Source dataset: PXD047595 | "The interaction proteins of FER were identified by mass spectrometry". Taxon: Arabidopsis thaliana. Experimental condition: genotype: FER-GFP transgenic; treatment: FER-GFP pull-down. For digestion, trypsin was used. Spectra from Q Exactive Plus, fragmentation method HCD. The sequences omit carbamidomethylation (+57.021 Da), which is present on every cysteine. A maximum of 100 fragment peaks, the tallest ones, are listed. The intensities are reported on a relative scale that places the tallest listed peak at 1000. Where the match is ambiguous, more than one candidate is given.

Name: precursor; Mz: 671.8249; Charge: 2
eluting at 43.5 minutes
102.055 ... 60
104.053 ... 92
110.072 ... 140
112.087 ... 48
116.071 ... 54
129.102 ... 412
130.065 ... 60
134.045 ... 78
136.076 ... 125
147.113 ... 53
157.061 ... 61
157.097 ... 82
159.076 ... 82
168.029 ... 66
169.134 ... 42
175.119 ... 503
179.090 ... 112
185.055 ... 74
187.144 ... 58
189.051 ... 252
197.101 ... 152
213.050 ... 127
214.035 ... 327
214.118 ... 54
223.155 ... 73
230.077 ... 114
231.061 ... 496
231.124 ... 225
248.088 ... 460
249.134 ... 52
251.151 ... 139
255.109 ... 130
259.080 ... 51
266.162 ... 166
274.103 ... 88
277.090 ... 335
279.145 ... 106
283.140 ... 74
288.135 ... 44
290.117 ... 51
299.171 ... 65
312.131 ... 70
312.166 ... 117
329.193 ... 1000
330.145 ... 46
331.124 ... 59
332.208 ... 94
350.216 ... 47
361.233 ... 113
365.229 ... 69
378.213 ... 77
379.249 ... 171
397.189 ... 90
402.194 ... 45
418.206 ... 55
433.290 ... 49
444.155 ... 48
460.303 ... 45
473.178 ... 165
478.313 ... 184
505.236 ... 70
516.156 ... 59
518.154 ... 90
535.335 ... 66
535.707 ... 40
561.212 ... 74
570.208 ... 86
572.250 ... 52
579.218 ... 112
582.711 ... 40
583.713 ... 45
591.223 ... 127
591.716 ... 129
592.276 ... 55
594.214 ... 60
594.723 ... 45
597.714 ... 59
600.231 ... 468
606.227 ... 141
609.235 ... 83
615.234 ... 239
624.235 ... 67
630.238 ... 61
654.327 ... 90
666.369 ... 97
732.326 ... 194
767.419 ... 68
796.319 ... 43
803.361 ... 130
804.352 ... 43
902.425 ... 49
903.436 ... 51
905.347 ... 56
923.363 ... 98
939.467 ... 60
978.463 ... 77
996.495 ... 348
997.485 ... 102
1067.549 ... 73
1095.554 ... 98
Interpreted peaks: y2-NH3 at 231.061 | y2 at 248.088 | b10 at 996.495 | b4 at 478.313 | b3 at 379.249 | b2 at 266.162 | imm H at 110.072 | y2-H2O at 230.077 | b3-H2O at 361.233 | b11 at 1095.554 | b6 at 666.369 | imm M at 104.053 | internal TGD at 274.103 | y1 at 134.045 | b7 at 767.419 | b5 at 535.335 | b9 at 939.467 | internal TGDG at 331.124 | b2-NH3 at 249.134 | internal GMT at 290.117 | internal HIV at 350.216 | b4-H2O at 460.303 | internal VGM at 288.135
ID: KHIVGMTGDGVND (prob. 99%)
Modified residues: none; Formula: C55H91N17O20S; Calculated monoisotopic mass: 1341.6347 Da; Intensity explained: 26%; Bond coverage: 10 of 12; Termini: one end was not made by the enzyme